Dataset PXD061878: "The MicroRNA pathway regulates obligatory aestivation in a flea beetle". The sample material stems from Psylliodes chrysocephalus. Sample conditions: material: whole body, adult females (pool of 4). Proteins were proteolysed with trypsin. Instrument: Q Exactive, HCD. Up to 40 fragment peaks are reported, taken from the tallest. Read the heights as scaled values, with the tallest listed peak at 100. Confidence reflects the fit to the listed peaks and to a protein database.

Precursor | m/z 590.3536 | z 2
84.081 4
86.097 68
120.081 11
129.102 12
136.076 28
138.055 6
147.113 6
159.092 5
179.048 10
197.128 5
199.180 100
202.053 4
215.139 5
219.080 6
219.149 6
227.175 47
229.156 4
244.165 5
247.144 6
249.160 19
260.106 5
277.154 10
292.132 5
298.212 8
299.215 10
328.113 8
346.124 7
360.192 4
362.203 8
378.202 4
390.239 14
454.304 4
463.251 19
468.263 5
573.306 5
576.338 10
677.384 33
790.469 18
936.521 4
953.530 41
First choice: LIYLTITNTK (very high, 99%)
Modified residues: none
Elemental formula: C55H94N12O16
Precursor mass error: +1.3 ppm
Intensity explained: 79%
Organism: Psylliodes chrysocephalus
Precursor neutral mass: 1178.693 Da
Stretches of unproven order: N8-T9
Identified fragments:
imm(K-NH3) 84.081
imm(L/I) 86.097
y1-H2O 129.102
imm(Y) 136.076
y1 147.113
LT-H2O internal 197.128
a2 199.180
LT internal 215.139
b2 227.175
IY-CO internal 249.160
IY internal 277.154
YLT-H2O internal 360.192
y3 362.203
YLT internal 378.202
b3 390.239
y4 463.251
y8-H2O(2+) 468.263
y5 576.338
y6 677.384
y7 790.469
y8 953.530